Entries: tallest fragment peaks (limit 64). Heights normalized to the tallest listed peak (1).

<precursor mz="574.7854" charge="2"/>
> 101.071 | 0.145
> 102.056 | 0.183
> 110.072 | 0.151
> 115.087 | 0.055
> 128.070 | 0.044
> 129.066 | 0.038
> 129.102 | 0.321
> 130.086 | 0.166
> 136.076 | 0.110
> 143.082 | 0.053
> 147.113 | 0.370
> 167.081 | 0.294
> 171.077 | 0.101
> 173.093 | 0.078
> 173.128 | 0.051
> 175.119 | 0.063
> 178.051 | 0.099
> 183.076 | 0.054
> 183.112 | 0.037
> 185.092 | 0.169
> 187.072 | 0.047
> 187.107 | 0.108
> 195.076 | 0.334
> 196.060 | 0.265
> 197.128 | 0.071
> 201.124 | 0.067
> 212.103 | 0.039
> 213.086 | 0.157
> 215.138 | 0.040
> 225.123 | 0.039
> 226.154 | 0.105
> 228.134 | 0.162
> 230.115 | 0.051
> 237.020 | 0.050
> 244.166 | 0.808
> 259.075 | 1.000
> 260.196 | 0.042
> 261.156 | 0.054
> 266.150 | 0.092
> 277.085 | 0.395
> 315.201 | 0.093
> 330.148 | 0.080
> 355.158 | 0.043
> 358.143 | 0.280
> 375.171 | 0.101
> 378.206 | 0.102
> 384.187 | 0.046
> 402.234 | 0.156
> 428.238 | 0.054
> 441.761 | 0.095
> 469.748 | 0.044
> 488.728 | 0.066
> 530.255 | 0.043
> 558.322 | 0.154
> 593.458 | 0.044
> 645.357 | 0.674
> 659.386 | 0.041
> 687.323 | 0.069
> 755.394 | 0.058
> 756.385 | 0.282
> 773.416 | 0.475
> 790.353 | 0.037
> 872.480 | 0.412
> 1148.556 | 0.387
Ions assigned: y1 = 147.113, y2 = 244.166, y3 = 315.201, y4 = 402.234, y6 = 558.322, y7 = 645.357, y8 = 773.416, y9 = 872.480, b2 = 277.085, y1-H2O = 129.102, y1-NH3 = 130.086, y2-H2O = 226.154, y8-NH3 = 756.385, y8-H2O(2+) = 378.206, b2-CH4SO = 213.086, b2-H2O = 259.075, b3-H2O = 358.143, a1 = 102.056, parent = 1148.556, internal-VS = 187.107, internal-VQ = 228.134, internal-M(+15.99)VQ = 375.171, Imm-Q = 101.071
Proposed peptides:
  EM(+15.99)VQSGVSAPK, 99%
Modifications: oxidation on M2; Calculated mass: 1147.5543 Da; Error: +1.7 ppm; Matched intensity: 68%; Protein's organism: Danio rerio; Precursor neutral mass: 1147.556 Da; Order taken from the database: E1-M2, G6-V7

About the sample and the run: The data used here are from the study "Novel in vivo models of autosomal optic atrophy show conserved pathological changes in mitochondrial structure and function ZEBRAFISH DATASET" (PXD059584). The sample is from Danio rerio. 25 larval heads lysed in LYSE buffer with beads and sonication; iST kit (PreOmics) digestion; C18 nano-LC (Ultimate 3000 RSLCnano) on Q Exactive, HCD; MaxQuant label-free quantification. Sample conditions: material: larval heads. Peptides were produced with trypsin as the protease. The instrument used was Q Exactive. The software merged each recognised isotope cluster into one peak at charge 1.